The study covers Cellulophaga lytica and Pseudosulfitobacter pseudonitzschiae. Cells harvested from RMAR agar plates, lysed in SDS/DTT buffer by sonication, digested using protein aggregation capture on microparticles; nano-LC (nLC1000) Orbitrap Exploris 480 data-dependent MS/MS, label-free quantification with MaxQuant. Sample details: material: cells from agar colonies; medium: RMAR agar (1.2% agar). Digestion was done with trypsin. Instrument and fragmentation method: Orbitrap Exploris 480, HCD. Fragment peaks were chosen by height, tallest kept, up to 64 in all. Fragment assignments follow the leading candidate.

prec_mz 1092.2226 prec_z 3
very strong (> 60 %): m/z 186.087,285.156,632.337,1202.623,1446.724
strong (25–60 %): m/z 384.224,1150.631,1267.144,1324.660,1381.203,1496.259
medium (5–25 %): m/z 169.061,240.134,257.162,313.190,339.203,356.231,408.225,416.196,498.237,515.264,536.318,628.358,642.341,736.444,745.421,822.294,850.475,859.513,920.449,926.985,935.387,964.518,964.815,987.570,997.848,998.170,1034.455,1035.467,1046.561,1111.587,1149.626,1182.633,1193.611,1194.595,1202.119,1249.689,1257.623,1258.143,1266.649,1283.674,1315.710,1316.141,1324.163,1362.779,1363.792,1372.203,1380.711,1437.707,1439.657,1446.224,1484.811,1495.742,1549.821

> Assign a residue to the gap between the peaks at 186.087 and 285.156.
The residue matching the gap of 99.069 is valine (V), residue mass 99.068.

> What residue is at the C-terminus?
Lysine, written K.

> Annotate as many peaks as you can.
408.23 = y3, 536.32 = y4, 736.44 = y6, 850.48 = y7, 964.52 = y8, 1111.59 = y9, 1182.63 = y10, 1283.67 = y11, 642.34 = y11^2, 1202.12 = y21^2, 1266.65 = y22^2, 1324.16 = y23^2, 1380.71 = y24^2, 1446.22 = y25^2, 1495.74 = y26^2, 186.09 = b2, 285.16 = b3, 384.22 = b4, 515.26 = b5, 628.36 = b6, 1193.61 = y21-17^2, 1257.62 = y22-18^2, 1258.14 = y22-17^2, 1372.20 = y24-17^2, 1437.71 = y25-17^2, 169.06 = b2-17, 498.24 = b5-17, 257.16 = a3, 356.23 = a4, 1202.62 = y21^2 iso1, 1267.14 = y22^2 iso1

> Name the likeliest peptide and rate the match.
ANVVMLDEPTNHLDLESITAFNNSLKNFK [99%]

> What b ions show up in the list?
b2, b3, b4, b5 and b6.